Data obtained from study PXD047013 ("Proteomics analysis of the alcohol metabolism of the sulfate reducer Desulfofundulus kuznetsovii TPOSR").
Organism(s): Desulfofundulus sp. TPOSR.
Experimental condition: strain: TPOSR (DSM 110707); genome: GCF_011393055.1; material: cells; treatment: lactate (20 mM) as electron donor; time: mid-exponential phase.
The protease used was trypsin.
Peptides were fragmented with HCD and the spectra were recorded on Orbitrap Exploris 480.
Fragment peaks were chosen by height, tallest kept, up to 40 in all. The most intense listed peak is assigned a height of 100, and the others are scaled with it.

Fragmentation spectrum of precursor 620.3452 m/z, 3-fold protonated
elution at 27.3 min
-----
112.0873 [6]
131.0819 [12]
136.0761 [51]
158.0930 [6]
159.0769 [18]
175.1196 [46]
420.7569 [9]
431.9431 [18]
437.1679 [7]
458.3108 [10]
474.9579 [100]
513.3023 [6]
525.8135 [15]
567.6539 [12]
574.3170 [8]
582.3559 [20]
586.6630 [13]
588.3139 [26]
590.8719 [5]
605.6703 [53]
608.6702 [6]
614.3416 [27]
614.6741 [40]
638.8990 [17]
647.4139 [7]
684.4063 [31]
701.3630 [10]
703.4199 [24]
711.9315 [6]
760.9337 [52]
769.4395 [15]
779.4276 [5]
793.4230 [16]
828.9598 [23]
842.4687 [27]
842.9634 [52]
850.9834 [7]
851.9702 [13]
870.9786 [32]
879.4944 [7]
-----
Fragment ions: 112.0873 is R-NH3 immonium | 131.0819 is a2 | 136.0761 is Y immonium | 158.0930 is y1-NH3 | 159.0769 is b2 | 175.1196 is y1 | 420.7569 is y7^2 | 437.1679 is b4 | 458.3108 is y4 | 513.3023 is y13^3 | 525.8135 is y9-NH3^2 | 567.6539 is y14^3 | 582.3559 is y10-NH3^2 | 586.6630 is y15^3 | 588.3139 is b10^2 | 590.8719 is y10^2 | 614.3416 is precursor-H2O^3 | 614.6741 is precursor-NH3^3 | 638.8990 is y11-NH3^2 | 647.4139 is y11^2 | 684.4063 is y6 | 701.3630 is b12^2 | 703.4199 is y12-NH3^2 | 711.9315 is y12^2 | 760.9337 is y13-NH3^2 | 769.4395 is y13^2 | 793.4230 is b14^2 | 842.4687 is y14-NH3^2 | 842.9634 is b15^2 | 850.9834 is y14^2 | 870.9786 is y15-NH3^2 | 879.4944 is y15^2
Top candidate: TGYDELLARRPELAVR (confident)
Formula: C81H135N25O25 | Monoisotopic mass: 1858.0061 Da | Mass error: +4.1 ppm | Share of listed intensity explained: 74% | Backbone bonds with an ion: 11 of 15 | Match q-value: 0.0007 | Protein: Large ribosomal subunit protein uL13 (rplM, A0A1M6GB11) | Observed mass: 1858.014 Da | Residues the ladder does not order: L7-R9, P11-E12, L13-A14